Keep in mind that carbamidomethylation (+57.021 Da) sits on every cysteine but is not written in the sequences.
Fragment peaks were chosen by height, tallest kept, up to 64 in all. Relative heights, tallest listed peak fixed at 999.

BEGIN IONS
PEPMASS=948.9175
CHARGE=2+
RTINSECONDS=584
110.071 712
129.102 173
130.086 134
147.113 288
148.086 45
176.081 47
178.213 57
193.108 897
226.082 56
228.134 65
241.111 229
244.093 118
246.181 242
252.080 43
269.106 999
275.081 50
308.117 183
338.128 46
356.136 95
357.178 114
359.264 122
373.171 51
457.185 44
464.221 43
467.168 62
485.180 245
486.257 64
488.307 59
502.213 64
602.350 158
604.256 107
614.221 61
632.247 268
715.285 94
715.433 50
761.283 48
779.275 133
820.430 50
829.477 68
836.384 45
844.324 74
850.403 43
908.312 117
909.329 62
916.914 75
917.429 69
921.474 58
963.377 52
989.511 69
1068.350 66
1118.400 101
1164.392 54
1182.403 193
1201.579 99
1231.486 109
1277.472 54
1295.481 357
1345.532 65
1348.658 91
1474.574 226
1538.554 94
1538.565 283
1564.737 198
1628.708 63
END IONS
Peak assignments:
269.106	b2
110.071	imm H
1295.481	b10
147.113	y1
1538.565	b12
632.247	b5
485.180	b4
246.181	y2
241.111	a2
1474.574	b12-CH4SO
1564.737	y13-CH4SO
1182.403	b9
129.102	y1-H2O
602.350	y5
130.086	y1-NH3
779.275	b6
359.264	y3
244.093	NE internal
357.178	LNE internal
1231.486	b10-CH4SO
604.256	a5
1118.400	b9-CH4SO
1201.579	y10-CH4SO
356.136	b3
715.285	b6-CH4SO
1348.658	y11-CH4SO
916.914	precursor-CH4SO²⁺
844.324	b7-CH4SO
989.511	y8
829.477	y7
1068.350	b8
228.134	NL internal
1345.532	b11-CH4SO
486.257	y8-H2O²⁺
1628.708	y13
467.168	b4-H2O
488.307	y4
226.082	NE-H2O internal
1164.392	b9-H2O
1277.472	b10-H2O
275.081	CN internal
715.433	y6
338.128	b3-H2O
457.185	a4
Rank 1: HMSEFM[Oxidation]ECNLNELVK
Probability: 99%
Modified residues: oxidation on M6; Calculated mass: 1895.8216 Da; Explained intensity: 77%; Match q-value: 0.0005; Precursor neutral mass: 1895.820 Da

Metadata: Recorded for this sample: material: cells. The digest was prepared with trypsin. Instrument = Orbitrap Fusion Lumos.